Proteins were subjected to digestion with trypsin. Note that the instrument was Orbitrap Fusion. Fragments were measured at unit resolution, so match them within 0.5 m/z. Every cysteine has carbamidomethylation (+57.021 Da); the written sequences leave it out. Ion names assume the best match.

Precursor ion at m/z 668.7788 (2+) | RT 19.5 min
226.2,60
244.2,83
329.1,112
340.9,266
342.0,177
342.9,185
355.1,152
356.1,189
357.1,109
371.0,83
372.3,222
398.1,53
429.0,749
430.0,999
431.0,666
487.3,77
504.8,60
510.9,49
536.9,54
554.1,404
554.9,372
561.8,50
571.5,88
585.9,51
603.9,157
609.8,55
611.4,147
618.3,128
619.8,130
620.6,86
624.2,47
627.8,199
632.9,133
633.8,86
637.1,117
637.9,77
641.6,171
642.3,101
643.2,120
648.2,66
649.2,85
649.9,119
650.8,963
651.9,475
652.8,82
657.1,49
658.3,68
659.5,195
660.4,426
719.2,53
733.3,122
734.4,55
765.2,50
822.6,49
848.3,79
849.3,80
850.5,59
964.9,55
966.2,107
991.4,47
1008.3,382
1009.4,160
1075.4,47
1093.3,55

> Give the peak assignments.
244.2: y2 | 372.3: y3 | 487.3: y4 | 618.3: y5 | 733.3: y6 | 848.3: y7 | 1008.3: y8 | 504.8: y8++ | 554.1: y9++ | 329.1: b3 | 719.2: b6 | 1093.3: b9 | 226.2: y2-H2O | 355.1: y3-NH3 | 991.4: y8-NH3 | 1075.4: b9-H2O | 734.4: y6 M+1 | 1009.4: y8 M+1

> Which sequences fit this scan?
NDVCDDMDKPK
How sure: secure

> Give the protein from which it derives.
FAD-binding oxidoreductase (B2M23_12015, A0AAC9QUX5), residues 326 to 336 (other genes whose proteins hold it: 1).